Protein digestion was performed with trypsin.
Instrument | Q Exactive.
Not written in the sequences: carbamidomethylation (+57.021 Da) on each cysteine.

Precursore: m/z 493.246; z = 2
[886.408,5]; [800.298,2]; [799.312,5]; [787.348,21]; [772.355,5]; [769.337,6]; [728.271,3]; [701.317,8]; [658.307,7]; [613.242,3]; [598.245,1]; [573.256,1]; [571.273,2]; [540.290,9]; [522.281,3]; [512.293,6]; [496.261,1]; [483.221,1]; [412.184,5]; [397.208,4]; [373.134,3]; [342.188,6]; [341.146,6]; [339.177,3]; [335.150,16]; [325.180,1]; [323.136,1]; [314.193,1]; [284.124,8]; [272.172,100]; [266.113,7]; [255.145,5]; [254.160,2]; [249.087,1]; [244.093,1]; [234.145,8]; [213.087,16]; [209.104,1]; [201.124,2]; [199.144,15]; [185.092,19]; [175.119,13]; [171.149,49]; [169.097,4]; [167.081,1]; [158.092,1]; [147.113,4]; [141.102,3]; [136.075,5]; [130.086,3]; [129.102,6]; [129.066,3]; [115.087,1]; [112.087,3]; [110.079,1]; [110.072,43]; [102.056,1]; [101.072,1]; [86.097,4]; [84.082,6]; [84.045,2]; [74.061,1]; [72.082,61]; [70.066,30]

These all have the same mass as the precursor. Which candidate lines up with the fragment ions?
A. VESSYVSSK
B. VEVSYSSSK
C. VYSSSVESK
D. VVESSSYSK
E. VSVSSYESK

Chosen: D (VVESSSYSK).

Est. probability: 99%
Assignments: 72.082 [imm. V], 84.045 [imm. E-18], 84.082 [imm. K-17], 102.056 [imm. E], 129.102 [y1-18], 130.086 [y1-17], 136.075 [imm. Y], 147.113 [y1], 171.149 [a2], 199.144 [b2], 234.145 [y2], 397.208 [y3], 571.273 [y5], 658.307 [y6], 769.337 [y7-18], 787.348 [y7], 886.408 [y8]
Likely co-fragmented peptide: DPAGAADDPR, charge 2, m/z 492.72; its peaks: 175.119 [y1], 213.087 [b2], 272.172 [y2], 284.124 [b3], 341.146 [b4], 412.184 [b5], 483.221 [b6], 598.245 [b7], 701.317 [y7], 772.355 [y8]